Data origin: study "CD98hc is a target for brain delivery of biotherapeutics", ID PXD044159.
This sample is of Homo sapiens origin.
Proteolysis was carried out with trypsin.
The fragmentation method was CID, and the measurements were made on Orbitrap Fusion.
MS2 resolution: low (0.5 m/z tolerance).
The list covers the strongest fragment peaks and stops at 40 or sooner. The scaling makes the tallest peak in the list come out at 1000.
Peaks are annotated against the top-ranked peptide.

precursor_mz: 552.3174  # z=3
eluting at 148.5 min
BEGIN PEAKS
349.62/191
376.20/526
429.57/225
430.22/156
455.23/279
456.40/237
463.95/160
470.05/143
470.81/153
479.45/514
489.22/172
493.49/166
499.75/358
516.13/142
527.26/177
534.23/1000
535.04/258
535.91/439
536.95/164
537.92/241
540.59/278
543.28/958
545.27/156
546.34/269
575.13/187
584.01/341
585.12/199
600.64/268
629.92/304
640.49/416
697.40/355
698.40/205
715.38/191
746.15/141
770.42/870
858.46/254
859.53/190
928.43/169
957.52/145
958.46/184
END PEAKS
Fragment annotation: 376.20 y1, 479.45 y7^2, 640.49 b10^2, 584.01 b9^2, 546.34 parent-H2O^3, 858.46 y6, 429.57 y6^2, 349.62 b4^2, 489.22 y2, 957.52 y7
Assignment: [+229.1629]-HMAEVNASPLK[+229.1629]
Confidence: 90%
Modified residues: a TMT 6/10/11-plex tag on the N-terminus and a TMT 6/10/11-plex tag on K11; Elemental formula: C67[13C]8H125N17[15N]2O20S; Theoretical neutral mass: 1653.9278 Da; Intensity explained: 26%; Bond coverage: 4 of 10; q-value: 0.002; Protein: Mitofusin-2 (MFN2, O95140); Organism: Homo sapiens; Precursor neutral mass: 1653.930 Da; Order not shown by the fragments: H1-E4, N6-P9